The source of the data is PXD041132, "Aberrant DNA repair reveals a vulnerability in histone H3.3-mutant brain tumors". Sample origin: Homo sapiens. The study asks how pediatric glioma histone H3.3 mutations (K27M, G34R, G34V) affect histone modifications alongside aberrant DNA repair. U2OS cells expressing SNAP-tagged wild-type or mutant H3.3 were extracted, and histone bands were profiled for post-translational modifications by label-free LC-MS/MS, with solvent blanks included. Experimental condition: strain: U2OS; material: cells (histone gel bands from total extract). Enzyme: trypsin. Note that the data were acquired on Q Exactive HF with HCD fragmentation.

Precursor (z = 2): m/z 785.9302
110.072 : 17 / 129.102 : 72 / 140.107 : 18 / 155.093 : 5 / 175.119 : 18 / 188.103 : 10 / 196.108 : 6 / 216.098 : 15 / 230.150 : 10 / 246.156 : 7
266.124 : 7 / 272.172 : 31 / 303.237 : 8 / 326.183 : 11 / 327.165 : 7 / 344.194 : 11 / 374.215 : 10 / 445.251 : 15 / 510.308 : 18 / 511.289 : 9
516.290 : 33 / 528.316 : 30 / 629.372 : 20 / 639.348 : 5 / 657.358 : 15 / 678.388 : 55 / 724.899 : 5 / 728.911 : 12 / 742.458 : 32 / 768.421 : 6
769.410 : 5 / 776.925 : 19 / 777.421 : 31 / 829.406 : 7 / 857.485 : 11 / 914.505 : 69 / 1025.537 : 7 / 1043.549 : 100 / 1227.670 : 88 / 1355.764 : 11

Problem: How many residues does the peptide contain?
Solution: The peptide is 14 residues long.

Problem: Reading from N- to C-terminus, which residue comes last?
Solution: R = arginine.

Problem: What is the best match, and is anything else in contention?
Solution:
#1 NTKK[+56.0262]EGDLIAAQAR, 90%

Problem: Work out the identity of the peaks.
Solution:
175.119 y1
188.103 a2
216.098 b2
230.150 int TK
246.156 y2
326.183 b3-H2O
327.165 b3-NH3
344.194 b3
374.215 y3
445.251 y4
510.308 b4-H2O
511.289 b4-NH3
516.290 y5
528.316 b4
629.372 y6
639.348 b5-H2O
657.358 b5
678.388 y12++
728.911 y13++
742.458 y7
776.925 prec-H2O++
777.421 prec-NH3++
829.406 b7
857.485 y8
914.505 y9
1025.537 y10-H2O
1043.549 y10
1227.670 y11
1355.764 y12

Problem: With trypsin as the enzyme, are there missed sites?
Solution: Missed sites: 1, after K3.

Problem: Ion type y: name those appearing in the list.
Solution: y1, y2, y3, y4, y5, y6, y7, y8, y9, y10, y11, y12 and y13.

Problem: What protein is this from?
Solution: Prelamin-A/C (LMNA, P02545), residues 120 to 133.

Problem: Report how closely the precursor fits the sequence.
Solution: With a calculated m/z of 785.9310, the error comes to -1.0 ppm.